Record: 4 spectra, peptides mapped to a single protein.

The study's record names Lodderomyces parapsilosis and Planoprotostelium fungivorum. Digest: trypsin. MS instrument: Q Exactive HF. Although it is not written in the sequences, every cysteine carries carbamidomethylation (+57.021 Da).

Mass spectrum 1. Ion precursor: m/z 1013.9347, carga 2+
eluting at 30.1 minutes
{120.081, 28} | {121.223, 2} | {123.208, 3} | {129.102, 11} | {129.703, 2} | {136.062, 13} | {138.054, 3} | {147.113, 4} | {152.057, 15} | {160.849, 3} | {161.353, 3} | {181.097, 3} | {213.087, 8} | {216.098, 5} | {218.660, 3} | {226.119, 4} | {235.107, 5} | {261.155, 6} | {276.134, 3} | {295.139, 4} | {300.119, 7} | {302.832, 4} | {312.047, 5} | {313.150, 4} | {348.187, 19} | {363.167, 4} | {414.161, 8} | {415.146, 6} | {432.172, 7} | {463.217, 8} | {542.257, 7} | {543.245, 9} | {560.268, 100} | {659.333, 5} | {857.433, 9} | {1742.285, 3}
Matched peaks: y5 (560.27) | F immonium (120.08) | y3 (348.19) | y1-H2O (129.10) | y8 (857.43) | y5-NH3 (543.25) | internal-PD (213.09) | internal-PDSN (414.16) | y4 (463.22) | internal-PDS (300.12) | y5-H2O (542.26) | y2 (261.16) | y6 (659.33) | internal-SQ (216.10) | internal-FS (235.11) | internal-NPT-H2O (295.14) | internal-NPT (313.15) | b4 (363.17) | y1 (147.11) | b3 (276.13)
Match: AGFSQGCTSCNPTVPDSNK (99%)

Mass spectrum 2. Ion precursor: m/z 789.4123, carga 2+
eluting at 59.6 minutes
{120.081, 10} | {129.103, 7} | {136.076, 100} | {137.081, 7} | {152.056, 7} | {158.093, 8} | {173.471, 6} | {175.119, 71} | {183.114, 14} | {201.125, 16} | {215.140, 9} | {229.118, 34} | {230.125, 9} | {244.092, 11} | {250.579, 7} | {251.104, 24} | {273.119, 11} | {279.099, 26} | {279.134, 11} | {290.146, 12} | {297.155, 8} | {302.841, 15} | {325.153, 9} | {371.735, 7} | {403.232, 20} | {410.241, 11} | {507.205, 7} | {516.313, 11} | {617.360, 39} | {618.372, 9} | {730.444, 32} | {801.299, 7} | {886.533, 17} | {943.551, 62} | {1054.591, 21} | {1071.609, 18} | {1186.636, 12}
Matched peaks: Y immonium (136.08) | y1 (175.12) | y9 (943.55) | y5 (617.36) | b2 (229.12) | y6 (730.44) | internal-DY (279.10) | internal-DY-CO (251.10) | y10-NH3 (1054.59) | y3 (403.23) | y10 (1071.61) | y8 (886.53) | a2 (201.13) | y2 (290.15) | y11 (1186.64) | internal-DQ (244.09) | y4 (516.31) | y2-NH3 (273.12) | internal-IT (215.14) | y1-NH3 (158.09) | b4 (507.21) | Y immonium isotope (137.08)
Match: LDYDQGGVITIIDR (99%)

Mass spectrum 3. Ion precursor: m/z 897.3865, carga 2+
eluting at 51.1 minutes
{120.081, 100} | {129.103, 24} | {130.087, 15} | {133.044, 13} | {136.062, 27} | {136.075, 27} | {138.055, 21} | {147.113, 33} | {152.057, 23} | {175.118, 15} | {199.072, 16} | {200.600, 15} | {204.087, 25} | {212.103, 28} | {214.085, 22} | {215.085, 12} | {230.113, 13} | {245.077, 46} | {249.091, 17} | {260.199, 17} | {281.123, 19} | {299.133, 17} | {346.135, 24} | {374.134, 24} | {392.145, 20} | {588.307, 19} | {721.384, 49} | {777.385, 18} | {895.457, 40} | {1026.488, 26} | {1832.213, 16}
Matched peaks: F immonium (120.08) | y6 (721.38) | b2 (245.08) | y8 (895.46) | y1 (147.11) | internal-PN (212.10) | Y immonium (136.08) | y9 (1026.49) | y1-H2O (129.10) | b3-H2O (374.13) | b3 (392.15) | internal-SPN-H2O (281.12) | internal-M[Oxidation]T (249.09) | y2 (260.20) | internal-SPN (299.13) | y1-NH3 (130.09) | internal-TQ (230.11)
Match: EDFM[Oxidation]TQMSSPNSYLK (90%); else EDFMTQM[Oxidation]SSPNSYLK (10%)

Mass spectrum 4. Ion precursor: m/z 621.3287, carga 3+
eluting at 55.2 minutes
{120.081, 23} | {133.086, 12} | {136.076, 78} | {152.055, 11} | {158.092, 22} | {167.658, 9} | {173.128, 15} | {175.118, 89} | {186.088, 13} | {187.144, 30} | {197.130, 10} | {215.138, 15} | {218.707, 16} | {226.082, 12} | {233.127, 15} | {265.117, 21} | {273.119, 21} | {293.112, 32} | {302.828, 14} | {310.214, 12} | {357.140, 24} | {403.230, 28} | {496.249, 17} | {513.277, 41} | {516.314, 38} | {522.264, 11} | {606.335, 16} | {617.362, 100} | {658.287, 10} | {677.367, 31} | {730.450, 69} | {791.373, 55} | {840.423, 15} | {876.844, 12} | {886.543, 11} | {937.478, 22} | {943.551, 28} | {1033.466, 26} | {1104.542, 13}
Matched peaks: y5 (617.36) | y1 (175.12) | Y immonium (136.08) | y6 (730.45) | b6 (791.37) | b4 (513.28) | y4 (516.31) | internal-IT-CO (187.14) | y9 (943.55) | y3 (403.23) | b9 (1033.47) | y1-NH3 (158.09) | y2-NH3 (273.12) | b4-NH3 (496.25) | internal-IT (215.14) | internal-QG (186.09) | y8 (886.54) | internal-IT-H2O (197.13)
Match: QRLDYDQGGVITIIDR (99%)

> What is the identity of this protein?
VWFA domain-containing protein (PROFUN_06232, A0A2P6NE45, Planoprotostelium fungivorum).

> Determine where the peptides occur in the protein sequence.
QRLDYDQGGVITIIDR (96-111), LDYDQGGVITIIDR (98-111), EDFMTQMSSPNSYLK (400-414), AGFSQGCTSCNPTVPDSNK (540-558).

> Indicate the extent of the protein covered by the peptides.
6% of the protein: 50 of 825 residues.